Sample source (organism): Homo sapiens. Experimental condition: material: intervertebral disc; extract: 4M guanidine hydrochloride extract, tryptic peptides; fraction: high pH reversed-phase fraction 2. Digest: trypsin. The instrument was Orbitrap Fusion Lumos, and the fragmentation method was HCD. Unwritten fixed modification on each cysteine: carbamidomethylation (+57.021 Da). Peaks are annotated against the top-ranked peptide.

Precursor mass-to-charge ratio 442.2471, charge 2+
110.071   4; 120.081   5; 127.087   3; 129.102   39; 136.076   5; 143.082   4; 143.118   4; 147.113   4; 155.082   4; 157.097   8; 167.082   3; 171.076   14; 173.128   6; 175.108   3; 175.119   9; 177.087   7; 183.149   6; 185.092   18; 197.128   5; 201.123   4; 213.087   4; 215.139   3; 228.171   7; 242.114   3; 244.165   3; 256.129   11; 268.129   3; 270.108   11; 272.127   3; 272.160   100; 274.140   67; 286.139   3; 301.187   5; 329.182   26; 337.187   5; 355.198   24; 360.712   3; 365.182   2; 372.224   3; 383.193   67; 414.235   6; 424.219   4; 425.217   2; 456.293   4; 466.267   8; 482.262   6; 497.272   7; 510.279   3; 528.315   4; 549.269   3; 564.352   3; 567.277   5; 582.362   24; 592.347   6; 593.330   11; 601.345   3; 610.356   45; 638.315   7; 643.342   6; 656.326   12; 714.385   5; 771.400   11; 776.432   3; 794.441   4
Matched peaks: 177.09 [y2 +SA], 274.14 [y3 +P], 656.33 [y7], 228.17 [b2 +KV], 497.27 [b5 +PDG], 610.36 [b6 +L], 794.44 [b8 +PS], 256.13 [y3-H2O], 638.32 [y7-H2O], 592.35 [b6-H2O], 593.33 [b6-NH3], 776.43 [b8-H2O], 582.36 [a6], 270.11 [int. PDG], 286.14 [int. DGL], 355.20 [int. GLPS], 383.19 [int. PDGL], 567.28 [int. PDGLPS]
Suggested sequence: KVPDGLPSA - 99%
Precursor error: -1.6 ppm | Matched intensity: 46% | Backbone bonds with an ion: 5 of 8 | Observed mass: 882.480 Da | Cleavage: one end was not made by the enzyme